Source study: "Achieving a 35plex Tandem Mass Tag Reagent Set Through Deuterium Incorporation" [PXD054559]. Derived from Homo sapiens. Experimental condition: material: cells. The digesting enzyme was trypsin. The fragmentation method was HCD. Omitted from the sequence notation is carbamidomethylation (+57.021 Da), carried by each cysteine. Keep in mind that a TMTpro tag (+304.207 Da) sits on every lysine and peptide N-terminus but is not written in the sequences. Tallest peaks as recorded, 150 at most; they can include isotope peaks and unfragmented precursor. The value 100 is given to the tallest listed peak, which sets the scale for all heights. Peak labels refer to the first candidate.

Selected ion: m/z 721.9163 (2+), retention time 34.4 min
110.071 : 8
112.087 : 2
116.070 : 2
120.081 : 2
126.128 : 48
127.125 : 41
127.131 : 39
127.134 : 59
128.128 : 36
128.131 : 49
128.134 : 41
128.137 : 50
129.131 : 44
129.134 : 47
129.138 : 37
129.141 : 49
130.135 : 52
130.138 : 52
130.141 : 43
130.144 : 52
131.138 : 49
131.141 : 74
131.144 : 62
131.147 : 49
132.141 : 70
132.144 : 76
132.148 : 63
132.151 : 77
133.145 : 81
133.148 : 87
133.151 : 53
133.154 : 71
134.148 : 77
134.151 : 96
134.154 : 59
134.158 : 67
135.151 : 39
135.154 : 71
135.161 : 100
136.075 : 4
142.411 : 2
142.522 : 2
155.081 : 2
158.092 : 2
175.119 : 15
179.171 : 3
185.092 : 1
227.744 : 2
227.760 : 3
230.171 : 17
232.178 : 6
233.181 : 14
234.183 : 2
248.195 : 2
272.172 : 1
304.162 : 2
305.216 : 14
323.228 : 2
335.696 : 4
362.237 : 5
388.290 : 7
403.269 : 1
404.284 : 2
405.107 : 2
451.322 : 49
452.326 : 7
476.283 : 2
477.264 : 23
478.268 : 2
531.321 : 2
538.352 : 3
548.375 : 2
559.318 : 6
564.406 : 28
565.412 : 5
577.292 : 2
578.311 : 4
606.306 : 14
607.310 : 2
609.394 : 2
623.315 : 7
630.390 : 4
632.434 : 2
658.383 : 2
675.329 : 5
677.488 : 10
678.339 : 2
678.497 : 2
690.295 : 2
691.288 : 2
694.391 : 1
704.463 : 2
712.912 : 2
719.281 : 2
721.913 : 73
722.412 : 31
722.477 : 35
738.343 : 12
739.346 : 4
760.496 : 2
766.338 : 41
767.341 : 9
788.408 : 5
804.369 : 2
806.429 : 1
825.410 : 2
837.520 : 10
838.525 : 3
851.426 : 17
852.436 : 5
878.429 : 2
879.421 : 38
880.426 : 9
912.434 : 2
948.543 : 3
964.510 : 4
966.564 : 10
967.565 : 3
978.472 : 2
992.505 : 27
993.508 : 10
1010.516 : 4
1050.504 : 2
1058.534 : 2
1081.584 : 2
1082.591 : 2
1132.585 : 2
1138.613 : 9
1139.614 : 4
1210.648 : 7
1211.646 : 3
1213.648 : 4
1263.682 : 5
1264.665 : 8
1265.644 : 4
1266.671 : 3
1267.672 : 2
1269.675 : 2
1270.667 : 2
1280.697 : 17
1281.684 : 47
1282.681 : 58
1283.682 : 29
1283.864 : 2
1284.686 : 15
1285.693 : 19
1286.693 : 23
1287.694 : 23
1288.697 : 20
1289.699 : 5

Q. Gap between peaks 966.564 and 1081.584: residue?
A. The residue matching the gap of 115.020 is aspartate (D), residue mass 115.027.

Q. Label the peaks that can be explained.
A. 135.161 is tag reporter, 134.151 is tag reporter, 133.148 is tag reporter, 133.145 is tag reporter, 134.148 is tag reporter, 132.151 is tag reporter, 132.144 is tag reporter, 131.141 is tag reporter, 721.913 is precursor(2+), 135.154 is tag reporter, 133.154 is tag reporter, 132.141 is tag reporter, 134.158 is tag reporter, 132.148 is tag reporter, 131.144 is tag reporter, 127.134 is tag reporter, 134.154 is tag reporter, 133.151 is tag reporter, 130.144 is tag reporter, 130.138 is tag reporter, 130.135 is tag reporter, 128.137 is tag reporter, 451.322 is y1, 131.147 is tag reporter, 128.131 is tag reporter, 131.138 is tag reporter, 129.141 is tag reporter, 126.128 is tag reporter, 129.134 is tag reporter, 129.131 is tag reporter, 130.141 is tag reporter, 766.338 is b4, 127.125 is tag reporter, 128.134 is tag reporter, 135.151 is tag reporter, 127.131 is tag reporter, 879.421 is b5, 129.138 is tag reporter, 128.128 is tag reporter, 722.412 is precursor(2+) 13C, 564.406 is y2, 992.505 is b6, 477.264 is b2, 851.426 is a5, 305.216 is cleaved tag, 606.306 is b3, 738.343 is a4, 837.520 is y4, 966.564 is y5, 993.508 is b6 13C, 677.488 is y3, 880.426 is b5 13C, 767.341 is b4 13C, 452.326 is y1 13C, 362.237 is b1, 852.436 is a5 13C, 565.412 is y2 13C, 578.311 is a3, 964.510 is a6, 739.346 is a4 13C, 838.525 is y4 13C, 967.565 is y5 13C, 478.268 is b2 13C, 712.912 is precursor-H2O(2+), 1081.584 is y6, 678.497 is y3 13C, 1082.591 is y6 13C, 405.107 is int(DEC), 607.310 is b3 13C

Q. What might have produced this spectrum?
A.
#1 GDECILK (99%)

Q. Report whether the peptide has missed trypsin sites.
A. The peptide contains none.

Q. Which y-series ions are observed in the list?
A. y1, y2, y3, y4, y5 and y6.